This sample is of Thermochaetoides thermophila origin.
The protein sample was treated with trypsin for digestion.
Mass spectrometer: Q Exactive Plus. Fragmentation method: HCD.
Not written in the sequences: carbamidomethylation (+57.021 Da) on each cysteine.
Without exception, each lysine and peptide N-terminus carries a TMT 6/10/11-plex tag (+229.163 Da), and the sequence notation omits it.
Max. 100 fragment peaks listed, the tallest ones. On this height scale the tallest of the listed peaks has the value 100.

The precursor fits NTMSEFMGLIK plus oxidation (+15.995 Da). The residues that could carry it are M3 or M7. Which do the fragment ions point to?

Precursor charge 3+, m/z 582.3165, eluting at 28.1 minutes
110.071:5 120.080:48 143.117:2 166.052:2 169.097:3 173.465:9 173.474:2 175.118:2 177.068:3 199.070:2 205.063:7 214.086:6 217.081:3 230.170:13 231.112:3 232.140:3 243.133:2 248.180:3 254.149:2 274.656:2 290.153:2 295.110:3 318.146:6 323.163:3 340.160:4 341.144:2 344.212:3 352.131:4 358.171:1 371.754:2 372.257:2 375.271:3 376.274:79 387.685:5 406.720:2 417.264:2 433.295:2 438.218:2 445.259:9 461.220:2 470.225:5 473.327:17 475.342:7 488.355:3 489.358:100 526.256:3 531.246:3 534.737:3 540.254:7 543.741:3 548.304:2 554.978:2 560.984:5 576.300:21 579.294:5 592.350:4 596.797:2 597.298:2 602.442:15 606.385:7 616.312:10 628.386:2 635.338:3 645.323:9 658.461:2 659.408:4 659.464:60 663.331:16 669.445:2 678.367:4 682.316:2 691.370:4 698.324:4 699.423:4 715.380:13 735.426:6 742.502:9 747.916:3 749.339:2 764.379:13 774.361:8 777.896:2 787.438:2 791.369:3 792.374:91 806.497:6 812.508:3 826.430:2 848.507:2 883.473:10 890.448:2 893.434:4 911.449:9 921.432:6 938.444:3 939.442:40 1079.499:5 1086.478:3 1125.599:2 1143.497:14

The peptide is NTMSEFM[Oxidation]GLIK, with the modification on M7. The modification must be on M7, not on M3, to fit b3 at 576.300, b5 at 792.374 and b6 at 939.442.

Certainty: 0.99
Fragment annotation:
mz,ion
489.36,y2
792.37,b5
376.27,y1
659.46,y4
120.08,imm F
939.44,b6
576.30,b3
663.33,b4
602.44,y3
1143.50,b8
764.38,a5
230.17,whole tag
742.50,y5-CH4SO
445.26,b2
645.32,b4-H2O
911.45,a6
774.36,b5-H2O
205.06,internal M[Oxidation]G
921.43,b6-H2O
806.50,y5
318.15,internal M[Oxidation]GL
1079.50,b8-CH4SO
560.98,parent-CH4SO+++
352.13,internal FM[Oxidation]G
177.07,internal M[Oxidation]G-CO
344.21,b1
295.11,internal FM[Oxidation]
635.34,a4
1086.48,b7
217.08,internal SE
199.07,internal SE-H2O
548.30,a3
417.26,a2